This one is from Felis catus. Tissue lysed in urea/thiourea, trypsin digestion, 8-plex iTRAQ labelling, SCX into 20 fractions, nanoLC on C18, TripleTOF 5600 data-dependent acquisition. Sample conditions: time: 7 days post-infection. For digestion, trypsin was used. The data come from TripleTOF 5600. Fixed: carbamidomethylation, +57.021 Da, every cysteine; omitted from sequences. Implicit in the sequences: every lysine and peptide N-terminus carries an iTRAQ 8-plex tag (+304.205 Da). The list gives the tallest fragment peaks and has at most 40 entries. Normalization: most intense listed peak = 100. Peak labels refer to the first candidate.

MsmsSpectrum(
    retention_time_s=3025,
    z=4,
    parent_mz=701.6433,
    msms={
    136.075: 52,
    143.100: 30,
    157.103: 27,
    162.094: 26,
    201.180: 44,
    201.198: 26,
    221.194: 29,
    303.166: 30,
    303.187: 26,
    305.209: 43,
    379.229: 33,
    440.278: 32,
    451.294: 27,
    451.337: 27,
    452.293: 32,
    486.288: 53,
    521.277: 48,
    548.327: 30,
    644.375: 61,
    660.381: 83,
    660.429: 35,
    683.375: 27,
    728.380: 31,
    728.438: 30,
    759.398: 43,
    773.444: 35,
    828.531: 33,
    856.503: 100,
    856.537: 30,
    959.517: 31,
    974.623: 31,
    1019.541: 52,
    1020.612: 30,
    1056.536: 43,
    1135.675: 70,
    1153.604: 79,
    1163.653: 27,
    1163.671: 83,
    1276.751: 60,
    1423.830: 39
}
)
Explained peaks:
imm Y: 136.075
y5: 644.375
y6: 759.398
b4-NH3: 773.444
y8: 959.517
a7: 1135.675
y10: 1153.604
b7: 1163.671
b8: 1276.751
b9: 1423.830
Best match: TDLRPIYIFVQPPSLDVLEQR
Probability: 0.90
Alternatives: none found
Modifications: only the fixed ones | Elemental formula: C122[13C]7H207N32[15N]O36 | Calculated mass: 2802.5587 Da | Intensity explained: 33% | Protein match: guanylate kinase (GUK1, A0ABI7ZRL9) | Location: 213-233 | Taxon: Felis catus | Observed mass: 2802.544 Da